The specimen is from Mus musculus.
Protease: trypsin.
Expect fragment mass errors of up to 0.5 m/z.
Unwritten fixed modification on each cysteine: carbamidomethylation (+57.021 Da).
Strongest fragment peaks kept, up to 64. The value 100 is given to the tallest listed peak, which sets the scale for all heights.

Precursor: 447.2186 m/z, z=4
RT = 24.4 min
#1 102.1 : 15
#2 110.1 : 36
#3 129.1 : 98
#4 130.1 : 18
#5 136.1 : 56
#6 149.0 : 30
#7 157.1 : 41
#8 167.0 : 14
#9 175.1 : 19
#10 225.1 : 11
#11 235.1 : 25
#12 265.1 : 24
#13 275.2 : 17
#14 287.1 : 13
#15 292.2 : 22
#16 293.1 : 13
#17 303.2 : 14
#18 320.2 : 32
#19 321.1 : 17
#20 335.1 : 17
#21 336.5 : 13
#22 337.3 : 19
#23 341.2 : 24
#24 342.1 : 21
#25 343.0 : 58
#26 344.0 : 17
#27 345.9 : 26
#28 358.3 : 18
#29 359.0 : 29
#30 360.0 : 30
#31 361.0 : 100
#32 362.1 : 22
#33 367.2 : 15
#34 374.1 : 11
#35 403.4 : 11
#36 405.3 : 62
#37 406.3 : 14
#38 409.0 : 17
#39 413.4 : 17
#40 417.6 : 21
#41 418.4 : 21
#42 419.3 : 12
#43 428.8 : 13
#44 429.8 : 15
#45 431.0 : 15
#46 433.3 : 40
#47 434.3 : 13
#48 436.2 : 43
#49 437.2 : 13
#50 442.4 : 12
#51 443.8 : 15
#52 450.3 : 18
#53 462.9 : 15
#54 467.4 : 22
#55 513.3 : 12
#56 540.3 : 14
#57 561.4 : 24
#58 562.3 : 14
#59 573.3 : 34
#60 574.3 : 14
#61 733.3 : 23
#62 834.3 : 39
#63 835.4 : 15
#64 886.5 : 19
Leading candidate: RYIKEYVTCHTCR - 99%
Mass error: +0.1 ppm
Matched intensity: 46%
Bond coverage: 10 of 12
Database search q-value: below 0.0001
From protein: Eukaryotic translation initiation factor 2 subunit 2 (Eif2s2, Q99L45)
Residues: 271-283
Observed mass: 1784.845 Da
Residues whose order the peaks leave open: R1-Y2, E5-Y6
Annotation: 110.1 is immonium H, 129.1 is a1, 136.1 is immonium Y, 157.1 is y1-H2O, 175.1 is y1, 292.2 is a2, 303.2 is b2-NH3, 320.2 is b2, 335.1 is y2, 367.2 is y5²⁺, 405.3 is a3, 417.6 is y6²⁺, 433.3 is b3, 434.3 is b3 iso1, 436.2 is y3, 437.2 is y3 iso1, 467.4 is y7²⁺, 561.4 is b4, 573.3 is y4, 574.3 is y4 iso1, 733.3 is y5, 834.3 is y6, 835.4 is y6 iso1